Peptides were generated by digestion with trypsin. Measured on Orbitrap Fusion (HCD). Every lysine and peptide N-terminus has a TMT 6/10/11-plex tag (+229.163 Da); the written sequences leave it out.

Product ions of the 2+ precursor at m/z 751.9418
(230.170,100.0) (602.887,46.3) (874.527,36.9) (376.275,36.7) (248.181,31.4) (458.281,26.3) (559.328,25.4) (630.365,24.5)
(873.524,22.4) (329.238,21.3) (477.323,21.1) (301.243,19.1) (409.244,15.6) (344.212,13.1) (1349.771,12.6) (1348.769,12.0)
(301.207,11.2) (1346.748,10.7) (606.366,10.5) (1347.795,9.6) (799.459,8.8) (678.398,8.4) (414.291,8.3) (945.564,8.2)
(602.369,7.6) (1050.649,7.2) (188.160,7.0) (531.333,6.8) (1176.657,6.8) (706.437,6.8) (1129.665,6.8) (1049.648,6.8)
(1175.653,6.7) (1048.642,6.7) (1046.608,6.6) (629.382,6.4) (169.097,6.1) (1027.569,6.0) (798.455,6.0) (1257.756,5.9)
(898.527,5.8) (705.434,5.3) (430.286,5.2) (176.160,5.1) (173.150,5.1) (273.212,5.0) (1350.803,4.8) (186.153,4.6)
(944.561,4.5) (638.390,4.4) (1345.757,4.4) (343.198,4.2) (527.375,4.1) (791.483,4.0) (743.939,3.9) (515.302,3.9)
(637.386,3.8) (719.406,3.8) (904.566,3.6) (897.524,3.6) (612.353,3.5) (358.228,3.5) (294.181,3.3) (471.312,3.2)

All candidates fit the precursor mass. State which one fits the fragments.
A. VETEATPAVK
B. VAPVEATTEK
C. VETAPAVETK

C, peptide VETAPAVETK.

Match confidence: 99%
Fragment assignments:
230.17 → cleaved tag
301.24 → a1
329.24 → b1
376.28 → y1
430.29 → a2
458.28 → b2
477.32 → y2
531.33 → a3
559.33 → b3
602.37 → a4
606.37 → y3
612.35 → b4-H2O
630.37 → b4
705.43 → y4
798.46 → b6
873.52 → y6
897.52 → b7
944.56 → y7